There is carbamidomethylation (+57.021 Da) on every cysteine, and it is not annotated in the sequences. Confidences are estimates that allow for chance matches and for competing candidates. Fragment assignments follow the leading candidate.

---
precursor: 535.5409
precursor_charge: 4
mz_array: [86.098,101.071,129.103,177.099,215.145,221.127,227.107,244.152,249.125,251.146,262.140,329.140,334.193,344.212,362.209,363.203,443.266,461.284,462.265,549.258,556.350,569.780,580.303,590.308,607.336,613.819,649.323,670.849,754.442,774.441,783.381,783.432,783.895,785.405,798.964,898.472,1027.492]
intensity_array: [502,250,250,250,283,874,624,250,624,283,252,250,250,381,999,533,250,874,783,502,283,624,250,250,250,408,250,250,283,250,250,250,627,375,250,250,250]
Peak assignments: y2 262.14 | y4 549.26 | y6 785.41 | y7 898.47 | y10^2 613.82 | b2 249.13 | b3 362.21 | b4 461.28 | y1-18 129.10 | y9-17^2 569.78 | b4-18 443.27 | b5-18 556.35 | a2 221.13 | immonium L/I 86.10 | immonium Q 101.07
Possible peptides:
1. TFLVIPELAQELHVWTDK (fairly high)
Modifications: none | Mass error: -3.1 ppm | Intensity explained: 50% | Backbone bonds with an ion: 8 of 17 | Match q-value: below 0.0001 | Precursor neutral mass: 2138.134 Da | Residues the ladder does not order: T1-F2, I5-L8, A9-E11, H13-V14, W15-T16, D17-K18

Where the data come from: Sample organism: Homo sapiens. enzyme=trypsin. The mass spectrometer was TripleTOF 5600.